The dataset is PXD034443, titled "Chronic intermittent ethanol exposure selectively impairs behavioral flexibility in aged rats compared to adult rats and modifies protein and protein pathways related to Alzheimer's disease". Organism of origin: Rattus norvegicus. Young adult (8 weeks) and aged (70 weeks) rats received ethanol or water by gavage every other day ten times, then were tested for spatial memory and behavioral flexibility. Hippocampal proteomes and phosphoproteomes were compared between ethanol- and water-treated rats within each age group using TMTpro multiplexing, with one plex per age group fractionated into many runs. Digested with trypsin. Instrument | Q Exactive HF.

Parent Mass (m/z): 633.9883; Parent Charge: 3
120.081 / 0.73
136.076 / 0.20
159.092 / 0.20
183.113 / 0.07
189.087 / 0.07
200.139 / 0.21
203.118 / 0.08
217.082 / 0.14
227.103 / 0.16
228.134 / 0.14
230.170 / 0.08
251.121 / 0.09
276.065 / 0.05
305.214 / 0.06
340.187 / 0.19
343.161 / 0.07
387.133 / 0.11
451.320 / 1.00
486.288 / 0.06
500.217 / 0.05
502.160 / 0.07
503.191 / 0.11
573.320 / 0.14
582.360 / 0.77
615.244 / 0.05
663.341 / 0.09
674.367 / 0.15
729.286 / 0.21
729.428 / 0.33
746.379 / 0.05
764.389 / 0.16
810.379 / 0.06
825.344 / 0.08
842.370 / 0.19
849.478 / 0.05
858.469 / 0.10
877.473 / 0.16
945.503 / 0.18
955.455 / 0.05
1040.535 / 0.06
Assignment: NLDC(cam)PELISEFMK(tmtpro)
Certainty: 99%
Mods: carbamidomethylation on C4 and a TMTpro tag on K13
Calculated monoisotopic mass: 1898.9443 Da
Error: -0.6 ppm
Matched intensity: 74%
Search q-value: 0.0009
Stretches of unproven order: N1-L2, P5-E6
Fragment annotation:
y1: 451.320
y2: 582.360
y3: 729.428
y4: 858.469
y5: 945.503
b2: 228.134
b3: 343.161
b4: 503.191
b6: 729.286
b7: 842.370
b8: 955.455
b7-NH3: 825.344
a2: 200.139
SE-CO internal: 189.087
SE internal: 217.082
PE internal: 227.103
DC(cam) internal: 276.065
PEL internal: 340.187
C(cam)PE internal: 387.133
C(cam)PEL internal: 500.217
DC(cam)PE internal: 502.160
imm(F): 120.081
cleaved tag: 305.214